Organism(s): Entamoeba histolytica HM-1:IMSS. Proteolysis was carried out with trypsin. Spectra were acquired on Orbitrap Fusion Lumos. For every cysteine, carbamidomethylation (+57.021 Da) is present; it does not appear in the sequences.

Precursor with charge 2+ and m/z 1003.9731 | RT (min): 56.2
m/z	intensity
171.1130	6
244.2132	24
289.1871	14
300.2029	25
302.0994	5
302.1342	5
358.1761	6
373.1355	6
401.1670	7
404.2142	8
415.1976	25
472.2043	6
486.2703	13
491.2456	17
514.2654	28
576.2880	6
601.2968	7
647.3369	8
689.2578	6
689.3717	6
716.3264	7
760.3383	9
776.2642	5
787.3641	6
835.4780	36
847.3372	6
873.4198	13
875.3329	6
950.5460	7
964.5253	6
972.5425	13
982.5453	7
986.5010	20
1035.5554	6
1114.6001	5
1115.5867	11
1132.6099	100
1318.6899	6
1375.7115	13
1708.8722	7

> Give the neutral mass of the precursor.
Result 2005.932 Da; calc: (m/z − 1.00728) × 2.

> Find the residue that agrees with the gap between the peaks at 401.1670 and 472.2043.
The residue mass of alanine (A) is 71.0371, which matches the gap of 71.0373.

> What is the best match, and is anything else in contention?
- AVDDACGWPAEPNNHLLK (99%)

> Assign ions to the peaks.
171.1130 b2+
302.0994 internal DDA
401.1670 b4+
472.2043 b5+
576.2880 internal PNNHL
689.2578 b7+
689.3717 internal PNNHLL
835.4780 y7+
847.3372 a8+
875.3329 b8+
964.5253 y8+
1035.5554 y9+
1114.6001 y10-H2O+
1115.5867 y10-NH3+
1132.6099 y10+
1318.6899 y11+
1375.7115 y12+

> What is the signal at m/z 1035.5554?
The signal at m/z 1035.5554 corresponds to y9+, namely the last 9 residues (AEPNNHLLK), charge 1+.

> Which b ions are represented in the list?
b2, b4, b5, b7 and b8.

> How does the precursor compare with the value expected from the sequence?
Computed m/z 1003.9731, giving 0.0 ppm error.

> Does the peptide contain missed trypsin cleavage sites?
There are none.